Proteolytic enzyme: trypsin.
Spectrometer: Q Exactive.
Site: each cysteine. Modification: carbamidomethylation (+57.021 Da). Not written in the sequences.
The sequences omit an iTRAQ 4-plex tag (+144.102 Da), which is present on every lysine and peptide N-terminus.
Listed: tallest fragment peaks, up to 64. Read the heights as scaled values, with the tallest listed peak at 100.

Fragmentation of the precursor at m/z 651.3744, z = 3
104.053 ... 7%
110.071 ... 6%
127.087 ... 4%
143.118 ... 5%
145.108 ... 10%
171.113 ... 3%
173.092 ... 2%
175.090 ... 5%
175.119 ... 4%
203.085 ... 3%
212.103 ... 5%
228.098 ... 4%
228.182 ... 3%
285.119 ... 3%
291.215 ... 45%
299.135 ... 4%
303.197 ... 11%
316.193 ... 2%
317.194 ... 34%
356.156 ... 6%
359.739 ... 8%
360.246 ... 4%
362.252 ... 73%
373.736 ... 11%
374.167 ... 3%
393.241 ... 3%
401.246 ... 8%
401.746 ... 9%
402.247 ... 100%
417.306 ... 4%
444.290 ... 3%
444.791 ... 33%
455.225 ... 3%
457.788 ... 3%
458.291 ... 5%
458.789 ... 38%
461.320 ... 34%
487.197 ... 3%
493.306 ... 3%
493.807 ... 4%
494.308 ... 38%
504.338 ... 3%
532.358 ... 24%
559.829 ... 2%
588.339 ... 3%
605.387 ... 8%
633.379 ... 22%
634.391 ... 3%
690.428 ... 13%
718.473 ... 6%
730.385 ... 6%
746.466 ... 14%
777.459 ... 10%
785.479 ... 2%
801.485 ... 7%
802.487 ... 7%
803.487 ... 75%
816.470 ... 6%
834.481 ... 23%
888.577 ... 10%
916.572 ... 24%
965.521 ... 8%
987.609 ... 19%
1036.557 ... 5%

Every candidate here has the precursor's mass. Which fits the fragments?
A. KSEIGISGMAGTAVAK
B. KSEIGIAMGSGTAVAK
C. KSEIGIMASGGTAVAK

B
Series b and y, matched ions: 16 for A, 23 for B and 18 for C.

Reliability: 90%
Fragment matches: b5^2 at 402.247, b5 at 803.487, y2 at 362.252, y1 at 291.215, b6^2 at 458.789, b7^2 at 494.308, b3^2 at 317.194, y3 at 461.320, b6 at 916.572, y4 at 532.358, y8 at 834.481, b3 at 633.379, b7 at 987.609, b4 at 746.466, y6 at 690.428, b4^2 at 373.736, y7 at 777.459, a6 at 888.577, whole tag at 145.108, a3 at 605.387, y9 at 965.521, immonium M at 104.053, a4 at 718.473, y8-18 at 816.470, int. AM-28 at 175.090, y10 at 1036.557, int. IG-28 at 143.118, b1 at 417.306, b9^2 at 588.339, b5-18^2 at 393.241, int. AM at 203.085, y3-17 at 444.290, int. IG at 171.113, b2 at 504.338, int. TA at 173.092, b5-18 at 785.479, b8^2 at 559.829